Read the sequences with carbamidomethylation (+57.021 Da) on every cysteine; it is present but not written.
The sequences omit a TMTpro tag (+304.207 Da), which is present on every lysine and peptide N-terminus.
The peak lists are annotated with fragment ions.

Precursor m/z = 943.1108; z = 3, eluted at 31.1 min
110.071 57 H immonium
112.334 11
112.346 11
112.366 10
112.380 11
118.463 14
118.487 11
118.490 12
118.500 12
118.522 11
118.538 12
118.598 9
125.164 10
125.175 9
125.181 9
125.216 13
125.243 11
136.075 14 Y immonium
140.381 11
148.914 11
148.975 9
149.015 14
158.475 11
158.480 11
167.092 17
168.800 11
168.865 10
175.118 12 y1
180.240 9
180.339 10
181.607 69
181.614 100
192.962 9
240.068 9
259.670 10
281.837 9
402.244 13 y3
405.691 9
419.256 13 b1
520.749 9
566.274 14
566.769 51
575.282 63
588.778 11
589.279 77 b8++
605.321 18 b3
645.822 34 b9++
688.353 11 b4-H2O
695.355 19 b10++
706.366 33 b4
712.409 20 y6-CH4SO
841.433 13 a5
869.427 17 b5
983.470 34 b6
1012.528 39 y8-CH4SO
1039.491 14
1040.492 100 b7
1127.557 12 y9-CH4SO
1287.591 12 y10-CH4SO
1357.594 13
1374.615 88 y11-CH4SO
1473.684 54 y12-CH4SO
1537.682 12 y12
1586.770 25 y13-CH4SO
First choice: NGETYNGHLVSCDNWM(+15.99)NINLR, probability 0.99
Modified residues: oxidation on M16
Elemental formula: C113[13C]7H184N34[15N]2O39S2
Calculated monoisotopic mass: 2826.3138 Da
Precursor error: -1.2 ppm
Bond coverage: 11 of 20
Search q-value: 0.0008
Taxon: Homo sapiens
Neutral mass: 2826.311 Da

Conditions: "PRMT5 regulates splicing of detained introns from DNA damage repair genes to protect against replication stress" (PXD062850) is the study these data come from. The analysed material came from Homo sapiens. Urea lysis, reduction and alkylation, chloroform-methanol precipitation, LysC/trypsin digestion, TMT labelling, basic pH reversed-phase fractionation (96 concatenated to 24, 12 analysed), LC-MS/MS on Orbitrap Eclipse. The sample: material: Merkel cell carcinoma cells. Proteins were subjected to digestion with trypsin. Instrument and fragmentation method: Orbitrap Eclipse, HCD.